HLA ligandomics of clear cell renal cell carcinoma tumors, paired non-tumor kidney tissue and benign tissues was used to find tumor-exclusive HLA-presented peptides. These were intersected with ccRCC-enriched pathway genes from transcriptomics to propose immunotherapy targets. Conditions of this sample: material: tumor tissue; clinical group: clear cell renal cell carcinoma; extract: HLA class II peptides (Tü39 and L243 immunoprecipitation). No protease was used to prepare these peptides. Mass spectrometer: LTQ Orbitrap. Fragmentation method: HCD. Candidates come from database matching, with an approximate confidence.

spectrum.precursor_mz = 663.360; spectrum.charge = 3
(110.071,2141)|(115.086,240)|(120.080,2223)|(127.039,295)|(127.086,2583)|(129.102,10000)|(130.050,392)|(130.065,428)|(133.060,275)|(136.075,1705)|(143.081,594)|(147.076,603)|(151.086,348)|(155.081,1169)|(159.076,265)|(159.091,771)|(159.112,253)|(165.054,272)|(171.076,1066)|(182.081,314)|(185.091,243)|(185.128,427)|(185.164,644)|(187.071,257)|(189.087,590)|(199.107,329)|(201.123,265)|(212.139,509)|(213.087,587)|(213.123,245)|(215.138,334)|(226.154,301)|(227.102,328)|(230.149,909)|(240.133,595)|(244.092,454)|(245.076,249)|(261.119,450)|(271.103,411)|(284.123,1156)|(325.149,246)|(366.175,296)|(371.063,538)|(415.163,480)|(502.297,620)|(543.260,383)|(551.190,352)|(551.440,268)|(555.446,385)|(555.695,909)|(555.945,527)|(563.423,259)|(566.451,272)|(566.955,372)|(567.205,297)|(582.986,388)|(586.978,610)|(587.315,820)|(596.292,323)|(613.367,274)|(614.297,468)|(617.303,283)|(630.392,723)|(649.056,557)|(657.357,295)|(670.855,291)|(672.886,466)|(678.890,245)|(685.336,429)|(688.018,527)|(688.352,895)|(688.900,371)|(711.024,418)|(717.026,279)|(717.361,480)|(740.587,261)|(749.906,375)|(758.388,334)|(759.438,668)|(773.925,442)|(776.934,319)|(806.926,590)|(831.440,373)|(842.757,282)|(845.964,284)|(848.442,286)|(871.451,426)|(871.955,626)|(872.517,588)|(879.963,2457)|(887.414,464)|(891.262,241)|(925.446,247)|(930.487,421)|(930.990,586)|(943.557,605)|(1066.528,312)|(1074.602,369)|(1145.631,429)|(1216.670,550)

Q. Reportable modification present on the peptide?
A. Negative.

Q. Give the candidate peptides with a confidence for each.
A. KTPDAMKAAMALEKKLNQ
Certainty: confident

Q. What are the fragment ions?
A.
130.05  y1-NH3
147.08  y1
212.14  b2-H2O
213.12  b2-NH3
230.15  b2
244.09  y2-NH3
261.12  y2
284.12  internal-PDA
415.16  internal-PDAM
502.30  y4
543.26  internal-PDAMK
586.98  y16+++
587.32  y16+++ isotope
613.37  y5-NH3
614.30  internal-PDAMKA
630.39  y5
657.36  p-H2O+++
672.89  y12++
759.44  y6
773.93  y14++
831.44  y15++
871.45  y16-NH3++
871.96  y16-NH3++ isotope
872.52  y7
879.96  y16++
930.49  y17++
930.99  y17++ isotope
943.56  y8
1074.60  y9
1145.63  y10
1216.67  y11